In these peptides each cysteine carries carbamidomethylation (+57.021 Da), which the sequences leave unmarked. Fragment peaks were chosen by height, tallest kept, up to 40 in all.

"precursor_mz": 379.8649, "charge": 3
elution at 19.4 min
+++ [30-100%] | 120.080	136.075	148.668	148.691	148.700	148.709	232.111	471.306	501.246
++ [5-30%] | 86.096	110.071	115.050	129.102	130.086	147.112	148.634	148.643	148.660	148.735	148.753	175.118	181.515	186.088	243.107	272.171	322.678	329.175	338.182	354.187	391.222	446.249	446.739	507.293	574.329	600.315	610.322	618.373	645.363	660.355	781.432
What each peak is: 115.050 [b2+], 120.080 [imm. F], 136.075 [imm. Y], 175.118 [y1+], 243.107 [int. GGQ], 272.171 [y2+], 391.222 [y6++], 446.739 [y7-NH3++], 471.306 [y4+], 618.373 [y5+], 781.432 [y6+]
Sequence: GGGGQYFAKPR (99%)
Modified residues: none
Chemical formula: C51H76N16O14
Theoretical neutral mass: 1136.5727 Da
Explained intensity: 25%
Neutral mass: 1136.573 Da
Specificity: one end was not made by the enzyme

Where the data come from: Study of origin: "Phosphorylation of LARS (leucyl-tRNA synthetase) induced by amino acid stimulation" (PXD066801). This one is from Homo sapiens. Sample details: strain: HEK293T; material: cells; genotype: overexpression of FLAG-tagged LARS; extract: anti-FLAG affinity purification, in-gel digest of LARS band. Cleaved with trypsin. Measurements were performed with Orbitrap Eclipse as the instrument.